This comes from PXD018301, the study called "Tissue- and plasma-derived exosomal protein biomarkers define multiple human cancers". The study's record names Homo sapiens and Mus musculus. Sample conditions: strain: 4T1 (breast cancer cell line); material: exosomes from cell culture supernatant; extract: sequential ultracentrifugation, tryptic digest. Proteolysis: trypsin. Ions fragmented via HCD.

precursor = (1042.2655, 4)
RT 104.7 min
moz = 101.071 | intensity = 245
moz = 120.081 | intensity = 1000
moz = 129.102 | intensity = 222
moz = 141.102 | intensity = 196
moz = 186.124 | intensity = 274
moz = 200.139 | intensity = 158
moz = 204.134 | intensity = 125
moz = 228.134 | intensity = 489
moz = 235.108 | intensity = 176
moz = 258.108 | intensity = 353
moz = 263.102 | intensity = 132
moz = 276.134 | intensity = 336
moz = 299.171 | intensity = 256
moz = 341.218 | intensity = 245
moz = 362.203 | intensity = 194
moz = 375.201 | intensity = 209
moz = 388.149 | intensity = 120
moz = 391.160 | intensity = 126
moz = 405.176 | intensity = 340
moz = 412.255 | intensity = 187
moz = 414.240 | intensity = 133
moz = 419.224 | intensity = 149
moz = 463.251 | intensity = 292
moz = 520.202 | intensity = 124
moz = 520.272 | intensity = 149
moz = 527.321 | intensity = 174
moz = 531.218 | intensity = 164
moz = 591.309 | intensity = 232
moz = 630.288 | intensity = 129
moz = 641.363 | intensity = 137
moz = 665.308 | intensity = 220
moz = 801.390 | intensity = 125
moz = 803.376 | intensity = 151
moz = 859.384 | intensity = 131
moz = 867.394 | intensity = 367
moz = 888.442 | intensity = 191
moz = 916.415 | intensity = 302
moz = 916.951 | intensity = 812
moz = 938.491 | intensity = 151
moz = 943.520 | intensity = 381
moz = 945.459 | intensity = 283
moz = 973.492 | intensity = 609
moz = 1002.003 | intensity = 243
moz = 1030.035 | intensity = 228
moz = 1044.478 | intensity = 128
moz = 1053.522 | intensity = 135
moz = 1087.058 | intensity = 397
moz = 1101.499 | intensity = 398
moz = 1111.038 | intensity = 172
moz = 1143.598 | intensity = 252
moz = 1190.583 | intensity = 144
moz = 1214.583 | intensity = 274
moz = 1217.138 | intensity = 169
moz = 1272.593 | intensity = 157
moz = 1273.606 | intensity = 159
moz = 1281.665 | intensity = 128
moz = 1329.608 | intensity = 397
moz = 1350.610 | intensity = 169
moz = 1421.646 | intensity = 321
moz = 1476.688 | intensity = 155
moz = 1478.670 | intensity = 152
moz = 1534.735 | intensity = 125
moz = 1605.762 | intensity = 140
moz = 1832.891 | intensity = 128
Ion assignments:
101.071  Q immonium
120.081  F immonium
129.102  y1-18
141.102  b2-18^2
200.139  LN-28 internal
228.134  LN internal
235.108  SF internal
258.108  QE internal
263.102  DF internal
276.134  FQ internal
299.171  GQL internal
341.218  LNL internal
362.203  y3
375.201  FLN internal
391.160  DFQ internal
405.176  FQE internal
414.240  b3
463.251  y4
520.202  DFQE internal
527.321  b4
591.309  y5
641.363  b5
665.308  b11^2
801.390  b6
867.394  b14^2
888.442  y16^2
916.415  b7
916.951  y17^2
938.491  y8
973.492  y18^2
1030.035  y19^2
1053.522  y9
1087.058  y20^2
1101.499  b9
1111.038  b18^2
1143.598  y21^2
1190.583  y10
1214.583  b10
1217.138  y22^2
1281.665  y23^2
1329.608  b11
1350.610  y11
1421.646  y12
1476.688  b12
1534.735  y13
1605.762  y14
1832.891  y17
Candidate: K[Carbamidomethyl]LDLNC[Carbamidomethyl]DGQLDFQEFLNLIGGLAIAC[Carbamidomethyl]HDSFIQTSQK (0.65); or KLD[Carbamidomethyl]LNC[Carbamidomethyl]DGQLDFQEFLNLIGGLAIAC[Carbamidomethyl]HDSFIQTSQK (0.15); or [Carbamidomethyl]-KLDLNC[Carbamidomethyl]DGQLDFQEFLNLIGGLAIAC[Carbamidomethyl]HDSFIQTSQK (0.05); or something else (0.15)
Protein: Protein S100-A11 (S100a11, P50543)
Observed mass: 4165.033 Da